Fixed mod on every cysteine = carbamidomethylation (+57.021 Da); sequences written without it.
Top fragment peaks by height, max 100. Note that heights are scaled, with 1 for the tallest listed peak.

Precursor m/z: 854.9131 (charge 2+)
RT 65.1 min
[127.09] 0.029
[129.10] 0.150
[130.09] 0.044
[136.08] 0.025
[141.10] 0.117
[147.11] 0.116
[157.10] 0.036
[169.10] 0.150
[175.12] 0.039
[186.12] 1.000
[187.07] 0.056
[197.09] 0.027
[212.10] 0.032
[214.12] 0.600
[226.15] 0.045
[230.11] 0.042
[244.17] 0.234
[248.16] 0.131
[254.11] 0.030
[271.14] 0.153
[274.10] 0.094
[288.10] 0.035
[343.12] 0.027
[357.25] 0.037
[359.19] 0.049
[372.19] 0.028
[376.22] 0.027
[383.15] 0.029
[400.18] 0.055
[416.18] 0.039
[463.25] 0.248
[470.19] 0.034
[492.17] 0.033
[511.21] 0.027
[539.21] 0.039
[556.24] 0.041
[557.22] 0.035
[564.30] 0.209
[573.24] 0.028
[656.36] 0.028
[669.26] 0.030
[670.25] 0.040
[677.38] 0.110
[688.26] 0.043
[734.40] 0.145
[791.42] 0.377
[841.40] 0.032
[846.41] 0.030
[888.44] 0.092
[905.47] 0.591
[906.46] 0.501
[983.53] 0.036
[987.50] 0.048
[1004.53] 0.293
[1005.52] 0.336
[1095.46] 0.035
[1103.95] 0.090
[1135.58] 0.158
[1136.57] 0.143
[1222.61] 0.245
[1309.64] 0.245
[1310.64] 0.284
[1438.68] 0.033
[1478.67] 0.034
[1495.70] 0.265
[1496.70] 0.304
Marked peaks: y1 +K (147.11) | y2 +T (248.16) | y3 +Q (376.22) | y4 +S (463.25) | y5 +T (564.30) | y6 +L (677.38) | y7 +G (734.40) | y8 +G (791.42) | y9 +N (905.47) | y10 +V (1004.53) | y11 +M (1135.58) | y12 +S (1222.61) | y13 +S (1309.64) | y14 +E (1438.68) | y15 +G (1495.70) | b2 +NV (214.12) | b3 +G (271.14) | b4 +E (400.18) | y1-H2O (129.10) | y1-NH3 (130.09) | y3-NH3 (359.19) | y9-NH3 (888.44) | y10-NH3 (987.50) | y15-NH3 (1478.67) | b2-NH3 (197.09) | b3-NH3 (254.11) | b4-NH3 (383.15) | b5-NH3 (470.19) | b6-H2O (556.24) | b6-NH3 (557.22) | b7-NH3 (688.26) | a2 (186.12) | a4 (372.19) | int. VG (157.10) | int. GE (187.07) | int. QT-H2O (212.10) | int. QT (230.11) | int. GES (274.10) | y13 isotope (1310.64) | y15 isotope (1496.70)
Call: NVGESSMVNGGLTSQTK, 99%
Modified residues: none; Formula: C68H117N21O28S; Theoretical neutral mass: 1707.8098 Da; Mass error: +1.1 ppm; Intensity explained: 75%; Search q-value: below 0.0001; From protein: Protein spire homolog 1 (Spire1, Q52KF3); Taxon: Mus musculus

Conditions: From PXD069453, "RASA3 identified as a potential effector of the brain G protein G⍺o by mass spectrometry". Derived from Mus musculus. Digestion: trypsin. The spectra were recorded on Q Exactive Plus.